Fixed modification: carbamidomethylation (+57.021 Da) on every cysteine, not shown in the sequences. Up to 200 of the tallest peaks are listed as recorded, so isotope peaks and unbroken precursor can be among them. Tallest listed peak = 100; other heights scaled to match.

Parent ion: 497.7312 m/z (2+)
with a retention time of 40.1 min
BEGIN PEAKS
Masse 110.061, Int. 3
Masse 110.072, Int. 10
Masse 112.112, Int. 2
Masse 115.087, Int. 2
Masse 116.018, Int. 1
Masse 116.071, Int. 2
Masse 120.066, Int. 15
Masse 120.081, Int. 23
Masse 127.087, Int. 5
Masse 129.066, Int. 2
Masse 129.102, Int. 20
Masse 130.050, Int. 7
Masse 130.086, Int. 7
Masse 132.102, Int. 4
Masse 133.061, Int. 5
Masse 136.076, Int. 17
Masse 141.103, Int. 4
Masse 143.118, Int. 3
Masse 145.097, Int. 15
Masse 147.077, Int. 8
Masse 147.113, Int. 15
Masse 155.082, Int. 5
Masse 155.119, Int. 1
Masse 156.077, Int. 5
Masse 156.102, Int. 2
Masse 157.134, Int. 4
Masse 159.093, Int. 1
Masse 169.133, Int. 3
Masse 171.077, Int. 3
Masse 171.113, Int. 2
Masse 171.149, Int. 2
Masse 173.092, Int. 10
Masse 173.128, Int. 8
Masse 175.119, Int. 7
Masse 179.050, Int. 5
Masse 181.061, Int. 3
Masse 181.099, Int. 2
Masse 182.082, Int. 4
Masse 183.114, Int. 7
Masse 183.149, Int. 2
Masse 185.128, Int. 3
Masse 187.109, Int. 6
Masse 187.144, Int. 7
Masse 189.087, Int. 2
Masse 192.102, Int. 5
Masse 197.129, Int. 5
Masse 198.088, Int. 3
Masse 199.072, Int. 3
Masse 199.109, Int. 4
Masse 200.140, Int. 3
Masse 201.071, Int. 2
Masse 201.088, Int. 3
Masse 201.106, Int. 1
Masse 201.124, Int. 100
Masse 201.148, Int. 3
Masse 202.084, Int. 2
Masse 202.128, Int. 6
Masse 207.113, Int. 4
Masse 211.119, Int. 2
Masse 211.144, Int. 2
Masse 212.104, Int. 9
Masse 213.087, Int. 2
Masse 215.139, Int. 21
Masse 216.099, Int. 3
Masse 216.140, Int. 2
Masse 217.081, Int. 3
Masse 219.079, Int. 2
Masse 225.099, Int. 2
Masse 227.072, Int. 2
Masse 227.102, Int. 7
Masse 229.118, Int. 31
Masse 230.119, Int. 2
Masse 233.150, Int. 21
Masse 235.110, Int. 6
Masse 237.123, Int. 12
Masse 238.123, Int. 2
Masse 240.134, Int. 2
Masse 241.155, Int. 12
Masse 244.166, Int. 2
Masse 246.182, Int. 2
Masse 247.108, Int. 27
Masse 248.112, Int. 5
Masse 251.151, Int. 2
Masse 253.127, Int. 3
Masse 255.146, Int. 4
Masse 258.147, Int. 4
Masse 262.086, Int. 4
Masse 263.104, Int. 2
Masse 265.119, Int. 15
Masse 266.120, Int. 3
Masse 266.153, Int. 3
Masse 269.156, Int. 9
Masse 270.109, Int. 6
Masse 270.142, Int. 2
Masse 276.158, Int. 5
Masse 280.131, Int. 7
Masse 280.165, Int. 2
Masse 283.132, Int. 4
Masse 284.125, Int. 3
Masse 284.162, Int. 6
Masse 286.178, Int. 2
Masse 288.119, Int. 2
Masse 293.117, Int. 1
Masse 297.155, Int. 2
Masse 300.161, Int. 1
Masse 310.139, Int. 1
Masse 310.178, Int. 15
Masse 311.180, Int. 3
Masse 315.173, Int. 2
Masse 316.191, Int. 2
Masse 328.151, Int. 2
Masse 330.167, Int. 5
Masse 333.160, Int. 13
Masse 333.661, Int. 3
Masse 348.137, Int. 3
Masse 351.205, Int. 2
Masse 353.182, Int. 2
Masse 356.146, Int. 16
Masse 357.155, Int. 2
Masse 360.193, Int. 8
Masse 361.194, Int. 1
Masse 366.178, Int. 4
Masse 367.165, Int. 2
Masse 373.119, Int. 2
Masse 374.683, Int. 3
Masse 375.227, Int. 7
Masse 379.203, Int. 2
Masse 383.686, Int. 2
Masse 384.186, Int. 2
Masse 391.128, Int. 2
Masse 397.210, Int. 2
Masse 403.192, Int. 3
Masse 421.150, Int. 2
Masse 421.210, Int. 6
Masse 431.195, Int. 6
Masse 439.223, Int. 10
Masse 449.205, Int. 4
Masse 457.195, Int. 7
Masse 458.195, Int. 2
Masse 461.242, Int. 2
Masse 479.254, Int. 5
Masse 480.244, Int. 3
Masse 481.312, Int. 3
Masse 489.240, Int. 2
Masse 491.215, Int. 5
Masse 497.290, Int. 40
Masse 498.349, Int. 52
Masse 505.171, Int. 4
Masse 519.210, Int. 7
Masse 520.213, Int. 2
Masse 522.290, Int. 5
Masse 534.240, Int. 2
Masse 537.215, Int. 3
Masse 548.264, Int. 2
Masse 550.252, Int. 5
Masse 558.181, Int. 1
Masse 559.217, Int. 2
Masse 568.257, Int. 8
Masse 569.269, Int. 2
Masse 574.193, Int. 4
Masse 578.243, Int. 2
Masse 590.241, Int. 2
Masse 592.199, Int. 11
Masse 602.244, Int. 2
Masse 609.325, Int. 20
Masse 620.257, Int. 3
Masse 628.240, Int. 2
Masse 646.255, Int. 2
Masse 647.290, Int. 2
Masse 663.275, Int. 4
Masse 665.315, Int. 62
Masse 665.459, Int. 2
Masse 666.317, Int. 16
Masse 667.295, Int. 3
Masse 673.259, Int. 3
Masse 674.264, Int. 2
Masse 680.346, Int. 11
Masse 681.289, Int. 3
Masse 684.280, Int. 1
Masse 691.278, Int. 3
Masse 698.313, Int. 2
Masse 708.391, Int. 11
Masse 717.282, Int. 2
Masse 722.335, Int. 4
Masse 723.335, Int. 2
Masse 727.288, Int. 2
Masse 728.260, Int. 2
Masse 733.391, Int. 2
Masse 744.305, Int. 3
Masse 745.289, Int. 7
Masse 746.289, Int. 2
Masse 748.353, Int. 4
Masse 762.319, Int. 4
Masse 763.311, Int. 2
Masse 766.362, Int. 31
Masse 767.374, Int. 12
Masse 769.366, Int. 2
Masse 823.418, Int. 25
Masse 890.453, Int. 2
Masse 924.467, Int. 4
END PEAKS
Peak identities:
120.07 → y1
233.15 → y2
262.09 → b2
391.13 → b3
505.17 → b4
592.20 → b5
691.28 → b6
215.14 → y2-H2O
286.18 → y3-H2O
198.09 → b2-CH4SO
373.12 → b3-H2O
574.19 → b5-H2O
673.26 → b6-H2O
698.31 → b7-CH4SO
744.31 → b7-H2O
745.29 → b7-NH3
663.28 → a6
674.26 → b6-H2O M+1
746.29 → b7-NH3 M+1
Ranked matches:
1) NM[+15.9949]ENSVAIT - 85%
2) none of these - 15%
PTMs: oxidation on M2; Elemental formula: C39H67N11O17S; Mass error: +4.2 ppm; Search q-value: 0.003; Source protein: 2-oxoglutarate dehydrogenase complex component E1 (ogdha, A0A8M2BJT5); Location: 951-959; Measured neutral mass: 993.448 Da; Cleavage: one end was not made by the enzyme

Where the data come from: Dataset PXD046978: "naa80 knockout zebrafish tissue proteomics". The specimen is from Danio rerio. Conditions of this sample: material: gut; genotype: wild type. Proteins were digested with trypsin. Instrument: Orbitrap Exploris 480; fragmentation: HCD.